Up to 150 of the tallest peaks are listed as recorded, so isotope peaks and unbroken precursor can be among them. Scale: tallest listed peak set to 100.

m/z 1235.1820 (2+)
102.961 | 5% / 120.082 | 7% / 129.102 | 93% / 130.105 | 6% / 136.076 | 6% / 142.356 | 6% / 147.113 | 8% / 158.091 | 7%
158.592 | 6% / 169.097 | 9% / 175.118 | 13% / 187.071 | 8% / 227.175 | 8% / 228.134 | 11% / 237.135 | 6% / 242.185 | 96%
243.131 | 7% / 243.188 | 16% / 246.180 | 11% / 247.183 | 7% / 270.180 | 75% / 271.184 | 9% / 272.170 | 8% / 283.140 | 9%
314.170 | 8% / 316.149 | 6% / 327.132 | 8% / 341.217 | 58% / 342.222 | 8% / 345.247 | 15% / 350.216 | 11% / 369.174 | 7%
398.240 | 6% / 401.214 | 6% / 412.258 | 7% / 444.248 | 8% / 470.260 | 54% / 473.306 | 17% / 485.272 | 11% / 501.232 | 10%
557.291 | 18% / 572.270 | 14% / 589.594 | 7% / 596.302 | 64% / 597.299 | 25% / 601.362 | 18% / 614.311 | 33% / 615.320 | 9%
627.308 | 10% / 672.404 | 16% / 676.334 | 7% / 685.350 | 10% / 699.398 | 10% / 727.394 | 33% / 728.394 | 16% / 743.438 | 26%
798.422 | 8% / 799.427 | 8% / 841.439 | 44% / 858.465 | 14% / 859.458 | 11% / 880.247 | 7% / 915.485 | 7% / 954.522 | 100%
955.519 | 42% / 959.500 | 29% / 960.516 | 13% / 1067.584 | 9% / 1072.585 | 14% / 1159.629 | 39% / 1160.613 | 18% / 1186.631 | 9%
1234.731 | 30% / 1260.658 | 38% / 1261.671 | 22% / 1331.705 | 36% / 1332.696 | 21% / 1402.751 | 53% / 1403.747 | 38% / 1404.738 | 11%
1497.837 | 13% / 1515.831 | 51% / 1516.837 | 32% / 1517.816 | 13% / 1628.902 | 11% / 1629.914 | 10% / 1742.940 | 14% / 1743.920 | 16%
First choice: [Carbamidomethyl]-VLAESGLNIIAATSLTDAAQQVVK 75%
Precursor neutral mass: 2468.349 Da
Ions assigned: 954.522 b9; 242.185 a2; 129.102 a1; 270.180 b2; 596.302 b6-H2O; 341.217 b3; 470.260 b4; 1402.751 y14; 1515.831 y15; 841.439 b8; 955.519 b9 M+1; 1159.629 y11; 1403.747 y14 M+1; 1331.705 y13; 727.394 b7; 614.311 b6; 1516.837 y15 M+1; 959.500 y9; 743.438 y7; 557.291 b5; 601.362 y5; 473.306 y4; 243.188 a2 M+1; 728.394 b7 M+1; 672.404 y6; 345.247 y3; 858.465 y8; 1072.585 y10; 1742.940 y17; 1497.837 y15-H2O; 1628.902 y16; 228.134 LN internal; 246.180 y2; 1629.914 y16 M+1; 699.398 a7; 271.184 b2 M+1; 615.320 b6 M+1; 314.170 LAE internal; 342.222 b3 M+1; 187.071 DA internal; 147.113 y1; 227.175 II internal; 130.105 a1 M+1; 398.240 GLNI internal

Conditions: Peptides were produced with trypsin as the protease. MS instrument: Q Exactive HF | fragmentation: HCD.